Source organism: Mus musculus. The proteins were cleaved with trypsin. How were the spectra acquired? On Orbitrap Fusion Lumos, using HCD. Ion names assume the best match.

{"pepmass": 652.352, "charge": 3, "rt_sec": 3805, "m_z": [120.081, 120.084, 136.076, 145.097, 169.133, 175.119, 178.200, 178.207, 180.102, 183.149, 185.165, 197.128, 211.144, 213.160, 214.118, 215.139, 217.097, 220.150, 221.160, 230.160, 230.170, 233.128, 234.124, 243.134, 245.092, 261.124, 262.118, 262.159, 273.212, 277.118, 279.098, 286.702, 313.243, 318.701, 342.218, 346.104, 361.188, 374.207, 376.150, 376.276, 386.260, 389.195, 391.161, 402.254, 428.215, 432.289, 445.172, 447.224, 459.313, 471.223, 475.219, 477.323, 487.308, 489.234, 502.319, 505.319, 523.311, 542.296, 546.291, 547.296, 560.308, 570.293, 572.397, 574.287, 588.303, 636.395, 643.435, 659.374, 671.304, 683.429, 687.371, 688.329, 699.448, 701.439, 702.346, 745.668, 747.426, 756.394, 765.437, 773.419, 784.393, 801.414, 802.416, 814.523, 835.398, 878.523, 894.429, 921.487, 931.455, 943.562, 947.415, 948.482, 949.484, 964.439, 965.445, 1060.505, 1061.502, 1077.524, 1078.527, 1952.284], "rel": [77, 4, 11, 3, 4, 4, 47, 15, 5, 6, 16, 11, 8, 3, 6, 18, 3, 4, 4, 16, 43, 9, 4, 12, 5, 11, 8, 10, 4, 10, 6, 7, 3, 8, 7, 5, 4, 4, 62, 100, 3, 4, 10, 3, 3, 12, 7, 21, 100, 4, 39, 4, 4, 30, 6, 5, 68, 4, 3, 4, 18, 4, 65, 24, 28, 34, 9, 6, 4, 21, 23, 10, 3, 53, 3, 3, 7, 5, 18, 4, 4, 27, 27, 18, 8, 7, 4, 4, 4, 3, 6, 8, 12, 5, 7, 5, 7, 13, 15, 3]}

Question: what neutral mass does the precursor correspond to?
First m/z − 1.00728, then × 3: 1954.034 Da.

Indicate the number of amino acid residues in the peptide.
Peptide length = 14 residues.

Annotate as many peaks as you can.
immonium F: 120.08
immonium Y: 136.08
a2: 183.15
b2: 211.14
y2-CH4SO++: 230.16
cleaved tag: 230.17
y2++: 262.16
y3-CH4SO++: 286.70
y3++: 318.70
internal VNF: 361.19
b3: 374.21
internal PYD: 376.15
y1: 376.28
internal NFE: 391.16
internal DVVN: 428.22
y2-CH4SO: 459.31
b4-H2O: 471.22
internal PYDV: 475.22
b4: 489.23
y2: 523.31
a5: 560.31
b5-H2O: 570.29
y3-CH4SO: 572.40
internal PYDVV: 574.29
b5: 588.30
y3: 636.40
a6: 659.37
b6: 687.37
internal PYDVVN: 688.33
y4-CH4SO: 701.44
y4-H2O: 747.43
y4: 765.44
a7: 773.42
b7-NH3: 784.39
b7: 801.41
b7 isotope: 802.42
y5-CH4SO: 814.52
y5: 878.52
y13++: 921.49
b8-NH3: 931.46
y6-CH4SO: 943.56
b8: 948.48
b9-NH3: 1060.51
b9: 1077.52
b9 isotope: 1078.53

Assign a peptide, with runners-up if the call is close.
LPYDVVNFEIELM(ox)K(tmt), probability 0.99

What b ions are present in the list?
b2, b3, b4, b5, b6, b7, b8 and b9.

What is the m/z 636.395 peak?
The ion observed at m/z 636.395 is y3. It represents the last 3 residues (LMK), charge 1+.

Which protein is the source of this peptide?
Dihydropyrimidine dehydrogenase [NADP(+)] (Dpyd, Q8CHR6), residues 236 to 249.

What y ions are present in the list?
y1, y2, y3, y4, y5 and y13.